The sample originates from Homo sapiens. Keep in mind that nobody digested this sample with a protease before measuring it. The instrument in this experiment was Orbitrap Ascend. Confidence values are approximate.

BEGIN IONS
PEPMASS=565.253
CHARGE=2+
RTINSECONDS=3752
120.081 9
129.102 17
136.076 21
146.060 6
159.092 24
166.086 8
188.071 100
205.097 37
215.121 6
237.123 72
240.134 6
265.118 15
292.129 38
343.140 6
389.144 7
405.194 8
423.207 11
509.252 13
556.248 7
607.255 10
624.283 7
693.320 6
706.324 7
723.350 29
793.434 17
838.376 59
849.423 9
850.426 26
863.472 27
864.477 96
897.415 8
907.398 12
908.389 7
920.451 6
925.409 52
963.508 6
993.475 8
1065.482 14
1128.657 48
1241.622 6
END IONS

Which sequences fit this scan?
KYMSNVDSW
How sure: high, 99%

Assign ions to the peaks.
205.097 [y1], 292.129 [y2], 423.207 [b3], 624.283 [b5], 723.350 [b6], 838.376 [b7], 925.409 [b8], 389.144 [y3-18], 405.194 [b3-18], 607.255 [b5-17], 706.324 [b6-17], 907.398 [b8-18], 908.389 [b8-17], 897.415 [a8], 556.248 [p-18^2], 136.076 [immonium Y], 159.092 [immonium W]

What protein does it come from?
Triple functional domain protein (TRIO, O75962), residues 456 to 464.

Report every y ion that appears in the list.
y1 and y2.